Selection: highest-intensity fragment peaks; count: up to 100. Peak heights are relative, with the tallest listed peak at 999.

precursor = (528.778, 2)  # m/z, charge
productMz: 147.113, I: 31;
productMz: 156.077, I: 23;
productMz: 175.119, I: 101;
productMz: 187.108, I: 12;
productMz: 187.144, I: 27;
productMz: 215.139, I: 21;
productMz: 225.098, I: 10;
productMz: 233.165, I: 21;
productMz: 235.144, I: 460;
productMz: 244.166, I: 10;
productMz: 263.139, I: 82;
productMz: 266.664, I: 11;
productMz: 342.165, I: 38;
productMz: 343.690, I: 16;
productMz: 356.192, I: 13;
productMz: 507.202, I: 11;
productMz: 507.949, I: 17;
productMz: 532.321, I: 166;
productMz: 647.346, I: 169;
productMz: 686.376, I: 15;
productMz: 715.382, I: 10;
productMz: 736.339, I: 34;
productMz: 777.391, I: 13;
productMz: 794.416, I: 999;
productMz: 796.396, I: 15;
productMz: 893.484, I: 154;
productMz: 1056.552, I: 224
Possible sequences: {"YVFDTQKR": "very high, 99%"}
Chemical formula: C48H73N13O14; Explained intensity: 88%; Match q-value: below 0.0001; Taxon: Mus musculus
Annotation: y1 175.119 | y4 532.321 | y4^2 266.664 | y5 647.346 | y6 794.416 | y7 893.484 | b2 263.139 | y6-NH3 777.391 | a2 235.144 | prec 1056.552

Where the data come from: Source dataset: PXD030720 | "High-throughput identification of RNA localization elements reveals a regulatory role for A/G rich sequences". Taxonomy: Mus musculus. Experimental condition: material: RNA pull-down eluate from differentiated neuronal cell lysate; extract: desthiobiotinylated RNA affinity purification. Proteolysis: trypsin. Spectra were acquired on Q Exactive HF. Fragments with a clear isotope pattern were recalculated as singly charged ions.